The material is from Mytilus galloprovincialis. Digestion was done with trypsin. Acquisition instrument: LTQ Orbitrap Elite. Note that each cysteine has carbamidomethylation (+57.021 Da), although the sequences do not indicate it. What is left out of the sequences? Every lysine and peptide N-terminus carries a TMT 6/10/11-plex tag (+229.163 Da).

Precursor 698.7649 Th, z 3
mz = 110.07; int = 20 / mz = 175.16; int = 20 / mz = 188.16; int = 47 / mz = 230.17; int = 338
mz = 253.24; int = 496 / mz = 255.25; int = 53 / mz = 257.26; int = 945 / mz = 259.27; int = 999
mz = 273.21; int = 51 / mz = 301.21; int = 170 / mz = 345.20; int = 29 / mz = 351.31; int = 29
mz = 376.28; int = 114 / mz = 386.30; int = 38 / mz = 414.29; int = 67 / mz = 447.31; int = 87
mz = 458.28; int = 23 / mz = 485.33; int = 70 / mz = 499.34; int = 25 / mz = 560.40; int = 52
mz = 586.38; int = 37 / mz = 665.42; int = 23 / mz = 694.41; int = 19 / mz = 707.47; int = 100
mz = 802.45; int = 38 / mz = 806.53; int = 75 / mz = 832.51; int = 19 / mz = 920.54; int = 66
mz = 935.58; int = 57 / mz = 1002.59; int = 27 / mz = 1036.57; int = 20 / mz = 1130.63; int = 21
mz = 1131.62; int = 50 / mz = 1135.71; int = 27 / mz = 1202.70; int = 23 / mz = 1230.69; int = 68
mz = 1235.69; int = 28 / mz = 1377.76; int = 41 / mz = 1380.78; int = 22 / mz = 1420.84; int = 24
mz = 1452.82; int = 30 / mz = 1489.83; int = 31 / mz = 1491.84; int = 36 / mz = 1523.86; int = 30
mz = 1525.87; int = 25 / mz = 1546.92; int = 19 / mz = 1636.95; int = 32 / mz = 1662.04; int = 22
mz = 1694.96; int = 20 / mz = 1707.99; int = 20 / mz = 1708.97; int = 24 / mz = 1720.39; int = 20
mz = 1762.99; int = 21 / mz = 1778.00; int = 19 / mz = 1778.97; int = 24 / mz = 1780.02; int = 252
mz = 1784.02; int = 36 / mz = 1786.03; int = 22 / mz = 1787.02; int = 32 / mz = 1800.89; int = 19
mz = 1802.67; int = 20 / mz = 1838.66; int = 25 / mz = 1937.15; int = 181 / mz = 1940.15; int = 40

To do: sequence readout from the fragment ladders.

Precursor m/z 698.7649 at 3+ works out to 2093.273 Da neutral mass.

Here is the y series, read from the C-terminus and starting from water plus a proton (19.018):
y1 376.28: +357.26 = K(+229.16)
y2 447.31: +71.03 = A
y3 560.40: +113.09 = L/I
y4 707.47: +147.07 = F
y5 806.53: +99.06 = V
y6 935.58: +129.05 = E
Step from the final y ion to the whole peptide (MH+): 1158.70 = residues left unassigned

b ladder (N-terminus first), start = proton (1.007):
b1 301.21: +300.20 = A with the terminal +229.16
b2 414.29: +113.08 = L/I
b3 485.33: +71.04 = A
b4 586.38: +101.05 = T
b6 802.45: +216.07 = a gap that fits D + T, or E + S (order open)

b 802.45 plus y 935.58 differs from the neutral mass plus two protons by 357.26 = K(+229.16)

Sequence with mass gaps: ALAT[216.07 Da]KEVFLAK. Leu and Ile weigh the same, so both are written L.

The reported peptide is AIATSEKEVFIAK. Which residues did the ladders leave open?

The gap of 216.07 is SE, calculated 216.075.
The whole peptide comes to 2093.270 Da, against 2093.273 measured.

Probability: 99%
Interpreted peaks: y1 376.28 | y2 447.31 | y3 560.40 | y4 707.47 | y5 806.53 | y6 935.58 | b1 301.21 | b2 414.29 | b3 485.33 | b4 586.38 | b6 802.45 | b9++ 694.41 | a1 273.21 | a2 386.30 | tag ion 230.17